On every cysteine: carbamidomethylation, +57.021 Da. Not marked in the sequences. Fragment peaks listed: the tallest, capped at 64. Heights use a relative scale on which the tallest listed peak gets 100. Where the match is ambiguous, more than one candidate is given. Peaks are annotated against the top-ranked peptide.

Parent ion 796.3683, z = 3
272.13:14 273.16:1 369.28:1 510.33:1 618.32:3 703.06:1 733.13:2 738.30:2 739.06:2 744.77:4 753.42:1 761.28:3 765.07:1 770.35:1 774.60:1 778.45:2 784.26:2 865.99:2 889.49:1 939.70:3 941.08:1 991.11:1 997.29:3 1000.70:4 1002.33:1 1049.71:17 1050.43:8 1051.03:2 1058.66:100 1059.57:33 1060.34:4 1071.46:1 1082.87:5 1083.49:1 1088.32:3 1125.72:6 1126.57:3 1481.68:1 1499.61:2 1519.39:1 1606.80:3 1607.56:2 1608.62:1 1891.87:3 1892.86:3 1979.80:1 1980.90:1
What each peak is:
b20^2+ 1058.66
b20-18^2+ 1049.71
y2 272.13
b20-17^2+ 1050.43
y21^2+ 1125.72
y18^2+ 997.29
y17^2+ 939.70
b10 1071.46
Candidate: HSAVDFGDLEQLADSGSDRDPR
Confidence: fairly high, 90%
Next best: none
Modified residues: none
Elemental formula: C98H151N31O39
Calculated monoisotopic mass: 2386.0785 Da
Mass error: +1.9 ppm
Share of listed intensity explained: 58%
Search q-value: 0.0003
Organism: Canis lupus
Observed mass: 2386.083 Da
Residues the ladder does not order: S2-V4, F6-E10, Q11-D20, P21-R22

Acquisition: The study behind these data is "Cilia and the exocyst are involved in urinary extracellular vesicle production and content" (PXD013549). The sample was obtained from Canis lupus familiaris. The sample: strain: MDCK; material: extracellular vesicles from conditioned medium; medium: MEM with 5% exosome-depleted FBS; extract: ultracentrifugation pellet, tryptic digest. The proteins were cleaved with trypsin. Acquisition was done on LTQ Orbitrap Elite. Fragment masses are of low resolution, good to about 0.5 m/z.